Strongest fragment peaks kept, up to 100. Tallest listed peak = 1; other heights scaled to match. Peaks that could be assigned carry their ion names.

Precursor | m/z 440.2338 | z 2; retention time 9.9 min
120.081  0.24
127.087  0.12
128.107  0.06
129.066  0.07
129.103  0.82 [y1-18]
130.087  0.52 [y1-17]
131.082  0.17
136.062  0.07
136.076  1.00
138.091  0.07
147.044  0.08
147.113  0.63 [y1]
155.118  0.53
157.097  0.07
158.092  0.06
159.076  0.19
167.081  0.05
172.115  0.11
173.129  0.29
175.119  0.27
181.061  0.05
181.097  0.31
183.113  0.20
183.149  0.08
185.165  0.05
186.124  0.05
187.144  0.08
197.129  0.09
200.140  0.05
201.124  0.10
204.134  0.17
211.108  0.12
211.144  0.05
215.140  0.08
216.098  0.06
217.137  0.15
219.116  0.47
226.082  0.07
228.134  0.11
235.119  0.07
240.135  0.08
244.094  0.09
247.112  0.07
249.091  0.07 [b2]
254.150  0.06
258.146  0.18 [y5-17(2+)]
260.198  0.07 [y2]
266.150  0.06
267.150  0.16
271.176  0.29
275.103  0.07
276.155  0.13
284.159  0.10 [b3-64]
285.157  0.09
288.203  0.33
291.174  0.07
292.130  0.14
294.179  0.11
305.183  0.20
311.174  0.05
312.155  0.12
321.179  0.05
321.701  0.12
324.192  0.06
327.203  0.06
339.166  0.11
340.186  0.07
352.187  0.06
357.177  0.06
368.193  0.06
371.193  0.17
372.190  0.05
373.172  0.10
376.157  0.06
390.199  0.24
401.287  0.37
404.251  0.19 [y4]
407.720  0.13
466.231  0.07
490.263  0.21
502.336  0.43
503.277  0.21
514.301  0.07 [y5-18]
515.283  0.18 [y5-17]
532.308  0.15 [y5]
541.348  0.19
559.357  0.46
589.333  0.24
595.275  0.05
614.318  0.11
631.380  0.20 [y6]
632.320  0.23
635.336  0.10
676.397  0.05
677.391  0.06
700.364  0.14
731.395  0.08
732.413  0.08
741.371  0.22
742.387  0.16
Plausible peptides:
1) M[+15.9949]TVQGSLK (confidence 90%)
Mods: oxidation on M1
Monoisotopic mass: 878.4532 Da
Error: -0.1 ppm
Intensity explained: 20%
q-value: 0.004
Precursor neutral mass: 878.453 Da

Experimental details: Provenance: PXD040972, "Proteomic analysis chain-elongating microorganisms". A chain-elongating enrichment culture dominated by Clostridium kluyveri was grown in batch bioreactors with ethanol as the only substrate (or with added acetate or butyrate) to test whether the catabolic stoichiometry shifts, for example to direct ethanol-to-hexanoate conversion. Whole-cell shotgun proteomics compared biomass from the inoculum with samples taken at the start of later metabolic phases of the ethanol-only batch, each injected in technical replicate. Recorded for this sample: organism: Clostridium kluyveri-dominated enrichment culture; material: cell pellet; medium: mineral medium. Digestion: trypsin. Instrument: Q Exactive; fragmentation: HCD.